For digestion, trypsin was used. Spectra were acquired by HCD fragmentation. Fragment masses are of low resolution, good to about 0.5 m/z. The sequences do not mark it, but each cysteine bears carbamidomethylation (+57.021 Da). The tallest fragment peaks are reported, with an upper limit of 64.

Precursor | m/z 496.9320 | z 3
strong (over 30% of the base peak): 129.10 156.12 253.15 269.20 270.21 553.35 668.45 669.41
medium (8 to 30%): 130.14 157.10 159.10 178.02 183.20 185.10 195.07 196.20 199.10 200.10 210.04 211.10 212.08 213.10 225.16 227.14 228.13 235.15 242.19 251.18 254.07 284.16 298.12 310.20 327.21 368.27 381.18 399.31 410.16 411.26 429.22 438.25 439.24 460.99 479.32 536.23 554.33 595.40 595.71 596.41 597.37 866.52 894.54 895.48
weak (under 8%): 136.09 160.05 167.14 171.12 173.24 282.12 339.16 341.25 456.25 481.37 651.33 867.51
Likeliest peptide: RLPADDPEVQVLH (confidence 0.99)
Mods: none; Elemental formula: C65H105N19O21; Theoretical neutral mass: 1487.7732 Da; Precursor error: +0.6 ppm; Explained intensity: 44%; Termini: one end was not made by the enzyme
Marked peaks: 129.10 = a1, 136.09 = b2++, 156.12 = y1, 242.19 = a2, 251.18 = y2-H2O, 269.20 = y2, 339.16 = a3, 368.27 = y3, 411.26 = y7++, 438.25 = b4, 479.32 = y4-NH3, 553.35 = b5, 554.33 = b5 isotope, 595.40 = y5, 651.33 = b6-NH3, 668.45 = b6, 669.41 = b6 isotope, 894.54 = b8